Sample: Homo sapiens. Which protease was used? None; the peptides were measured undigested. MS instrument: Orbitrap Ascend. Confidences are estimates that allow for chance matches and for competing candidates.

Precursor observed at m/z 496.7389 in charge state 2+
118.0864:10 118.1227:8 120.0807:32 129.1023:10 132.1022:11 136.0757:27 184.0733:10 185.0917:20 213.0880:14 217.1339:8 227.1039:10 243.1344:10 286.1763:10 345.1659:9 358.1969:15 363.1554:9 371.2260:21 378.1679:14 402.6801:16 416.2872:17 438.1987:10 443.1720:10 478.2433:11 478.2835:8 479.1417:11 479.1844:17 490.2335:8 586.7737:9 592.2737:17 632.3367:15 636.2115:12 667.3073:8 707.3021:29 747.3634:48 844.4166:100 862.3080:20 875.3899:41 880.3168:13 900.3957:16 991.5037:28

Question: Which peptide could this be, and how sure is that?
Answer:
- DPLDHEPAV: firm, 99%

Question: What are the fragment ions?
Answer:
mz,ion
118.0864,y1
185.0917,a2
213.0880,b2
286.1763,y3
402.6801,b7++
438.1987,b8++
592.2737,int. PLDHE
667.3073,y6
707.3021,b6
875.3899,b8

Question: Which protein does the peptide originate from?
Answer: Tyrosine-protein kinase ABL1 (ABL1, P00519), residues 560 to 568.

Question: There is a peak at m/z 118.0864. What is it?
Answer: The annotation at m/z 118.0864 is y1, which stands for the last residue (V), charge 1+.

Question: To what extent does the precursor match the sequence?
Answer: m/z (calc) = 496.7378; error = +2.2 ppm.

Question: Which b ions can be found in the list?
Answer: b2, b6, b7 and b8.